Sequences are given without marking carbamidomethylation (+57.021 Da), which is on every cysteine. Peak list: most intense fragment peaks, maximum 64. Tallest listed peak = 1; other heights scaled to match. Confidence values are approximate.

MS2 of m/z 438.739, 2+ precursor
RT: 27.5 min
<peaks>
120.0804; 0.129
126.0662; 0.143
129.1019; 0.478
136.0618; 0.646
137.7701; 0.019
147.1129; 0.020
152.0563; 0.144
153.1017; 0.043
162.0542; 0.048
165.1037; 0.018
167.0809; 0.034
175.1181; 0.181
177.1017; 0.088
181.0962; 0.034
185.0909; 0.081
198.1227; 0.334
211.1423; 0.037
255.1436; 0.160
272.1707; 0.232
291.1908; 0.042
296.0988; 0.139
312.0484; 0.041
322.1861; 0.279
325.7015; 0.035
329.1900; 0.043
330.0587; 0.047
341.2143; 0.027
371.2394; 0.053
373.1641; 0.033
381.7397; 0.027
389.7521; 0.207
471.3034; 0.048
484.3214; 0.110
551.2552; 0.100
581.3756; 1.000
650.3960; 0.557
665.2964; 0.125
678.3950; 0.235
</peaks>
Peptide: KS[+79.9663]PLVPR
Confidence: 99%
Modifications: phosphorylation on S2
Calculated monoisotopic mass: 875.4630 Da
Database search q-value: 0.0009
Protein's organism: Homo sapiens
Order not fixed by the main ion series: K1-S2
Identified fragments:
ion	m/z
y(1)+	175.1181
b(2)-H3PO4+	198.1227
internal-PL	211.1423
y(2)-NH3+	255.1436
y(2)+	272.1707
y(5)++	291.1908
b(2)+	296.0988
y(6)-H3PO4++	325.7015
y(3)+	371.2394
p-H3PO4++	389.7521
y(4)+	484.3214
y(5)+	581.3756
y(6)-H3PO4+	650.3960

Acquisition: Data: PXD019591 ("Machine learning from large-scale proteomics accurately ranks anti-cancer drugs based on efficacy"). Taxonomy: Homo sapiens. The sample: material: cancer cell line. The protease here was trypsin. These spectra were measured on Q Exactive Plus.